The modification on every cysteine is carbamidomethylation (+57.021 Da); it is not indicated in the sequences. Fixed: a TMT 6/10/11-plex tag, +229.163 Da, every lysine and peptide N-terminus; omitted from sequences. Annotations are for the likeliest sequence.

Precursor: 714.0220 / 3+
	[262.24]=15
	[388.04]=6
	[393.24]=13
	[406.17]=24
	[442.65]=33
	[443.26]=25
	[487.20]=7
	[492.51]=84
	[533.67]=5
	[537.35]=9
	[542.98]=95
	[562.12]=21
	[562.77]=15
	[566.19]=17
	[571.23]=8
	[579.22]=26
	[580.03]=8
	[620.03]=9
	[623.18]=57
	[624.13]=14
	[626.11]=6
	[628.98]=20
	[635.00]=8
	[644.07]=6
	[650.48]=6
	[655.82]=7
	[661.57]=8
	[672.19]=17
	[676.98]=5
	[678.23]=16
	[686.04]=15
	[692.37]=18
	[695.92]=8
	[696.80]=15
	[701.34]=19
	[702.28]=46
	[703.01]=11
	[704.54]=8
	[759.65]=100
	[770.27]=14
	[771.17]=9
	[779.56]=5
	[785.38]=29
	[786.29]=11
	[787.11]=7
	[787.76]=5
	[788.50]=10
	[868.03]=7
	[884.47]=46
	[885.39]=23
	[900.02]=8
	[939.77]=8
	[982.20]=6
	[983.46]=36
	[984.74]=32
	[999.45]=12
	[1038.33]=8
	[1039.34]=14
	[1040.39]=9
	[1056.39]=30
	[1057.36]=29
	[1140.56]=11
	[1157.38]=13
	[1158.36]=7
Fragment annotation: {"y2": 262.24, "y4": 406.17, "y5": 566.19, "y6": 623.18, "y7": 770.27, "y9": 999.45, "y10": 1056.39, "y11": 1157.38, "y11++": 579.22, "y13++": 678.23, "b4": 672.19, "b5": 785.38, "b6": 884.47, "b8++": 542.98, "b9++": 571.23, "b11++": 686.04, "b12++": 759.65, "b13++": 787.76, "b14++": 868.03, "b16++": 939.77, "y4-H2O": 388.04, "y10-H2O": 1038.33, "y10-NH3": 1039.34, "b11-H2O++": 676.98, "y8++ or b6++": 442.65, "b10++ or y12++": 628.98, "b17++ or b7": 983.46, "y6 M+1": 624.13, "y7 M+1": 771.17, "b5 M+1": 786.29, "b6 M+1": 885.39, "y10-NH3 M+1": 1040.39, "y11 M+1": 1158.36}
What it could be:
* EAEILVVTGDNFGCGSSR, 0.99
Modified residues: only the fixed ones; Theoretical neutral mass: 2139.0469 Da; Precursor error: -1.3 ppm; Protein: 3-isopropylmalate dehydratase (LEU1, P07264); Protein's organism: Saccharomyces cerevisiae; Neutral mass: 2139.044 Da

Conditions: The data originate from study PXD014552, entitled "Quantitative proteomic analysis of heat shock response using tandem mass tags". Derived from Saccharomyces cerevisiae. Recorded for this sample: run type: fraction series; method: TMT 2-plex, multinotch SPS-MS3, Orbitrap Fusion; fraction: super-fraction 9. Fragment masses are of low resolution, good to about 0.5 m/z.